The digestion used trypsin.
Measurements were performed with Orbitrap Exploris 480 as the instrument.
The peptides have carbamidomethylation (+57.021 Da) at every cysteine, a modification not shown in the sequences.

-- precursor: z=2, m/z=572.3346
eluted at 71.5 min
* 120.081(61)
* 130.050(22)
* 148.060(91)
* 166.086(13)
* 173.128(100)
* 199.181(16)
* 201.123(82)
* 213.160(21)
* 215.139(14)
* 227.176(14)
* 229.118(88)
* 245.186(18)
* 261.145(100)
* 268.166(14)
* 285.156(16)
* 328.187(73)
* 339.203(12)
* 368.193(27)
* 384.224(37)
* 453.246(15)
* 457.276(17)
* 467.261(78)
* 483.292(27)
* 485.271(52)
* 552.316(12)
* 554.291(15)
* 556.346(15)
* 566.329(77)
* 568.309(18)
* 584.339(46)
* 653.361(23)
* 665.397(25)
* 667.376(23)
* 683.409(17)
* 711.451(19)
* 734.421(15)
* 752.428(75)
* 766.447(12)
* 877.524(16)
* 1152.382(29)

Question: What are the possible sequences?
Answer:
  TVGAGVVVSIIE	0.99

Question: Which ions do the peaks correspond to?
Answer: {"130.05": "y1-H2O", "148.06": "y1", "173.13": "a2", "199.18": "internal-II-CO", "201.12": "b2", "227.18": "internal-II", "261.15": "y2", "285.16": "internal-VGAG", "368.19": "b5-H2O", "457.28": "a6", "467.26": "b6-H2O", "485.27": "b6", "556.35": "a7", "566.33": "b7-H2O", "584.34": "b7", "665.40": "b8-H2O", "683.41": "b8", "752.43": "b9-H2O"}

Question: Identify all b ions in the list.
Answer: b2, b6, b7 and b8.